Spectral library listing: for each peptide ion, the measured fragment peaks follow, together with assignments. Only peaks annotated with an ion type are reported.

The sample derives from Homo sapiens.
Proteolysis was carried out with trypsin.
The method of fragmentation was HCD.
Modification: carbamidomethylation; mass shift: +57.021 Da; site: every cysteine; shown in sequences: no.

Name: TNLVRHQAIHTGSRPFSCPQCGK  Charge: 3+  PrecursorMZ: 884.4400
(204.134 | 37) (y2)
(216.097 | 9) (b2)
(329.180 | 8) (b3)
(364.165 | 73) (y3)
(460.758 | 15) (b8^2)
(584.352 | 22) (b5)
(585.828 | 19) (b10^2)
(586.329 | 22) (b10^2 13C)
(589.277 | 58) (y5)
(786.435 | 38) (b14^2)
(809.859 | 16) (y14^2)
(878.438 | 44) (parent-18^3)
(878.767 | 100) (parent-17^3)
(908.488 | 10) (b16^2)
(1005.595 | 14) (a9)
(1032.020 | 18) (b18^2)
(1033.590 | 51) (b9)
(1144.577 | 60) (b20^2)
(1145.079 | 93) (b20^2 13C)
(1253.093 | 9) (b22^2)
(1481.666 | 28) (y13)
Posterior probability: 0.99

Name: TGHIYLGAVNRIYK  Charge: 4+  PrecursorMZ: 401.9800
(110.072 | 99) (immonium H)
(112.088 | 7) (immonium R-17)
(129.066 | 8) (internal-GA)
(129.103 | 43) (y1-18)
(130.087 | 32) (y1-17)
(136.076 | 100) (immonium Y)
(143.118 | 21) (internal-LG-28)
(147.113 | 35) (y1)
(167.093 | 9) (internal-GH-28)
(171.113 | 13) (internal-LG)
(195.088 | 35) (internal-GH)
(223.156 | 7) (internal-HI-28)
(242.150 | 8) (internal-LGA)
(249.160 | 21) (internal-IY-28)
(251.150 | 7) (internal-HI)
(277.154 | 8) (internal-IY)
(278.125 | 21) (b3-18)
(296.136 | 48) (b3)
(308.172 | 19) (internal-GHI)
(310.176 | 19) (y2)
(370.221 | 9) (internal-VNR)
(381.226 | 11) (a4)
(391.208 | 16) (b4-18)
(396.740 | 11) (y6^2)
(409.220 | 22) (b4)
(460.770 | 16) (y8^2)
(544.289 | 11) (a5)
(554.272 | 14) (b5-18)
(572.284 | 28) (b5)
(676.381 | 10) (y5-17)
(693.406 | 30) (y5)
(792.466 | 19) (y6)
(920.538 | 10) (y8)
Posterior probability: 0.99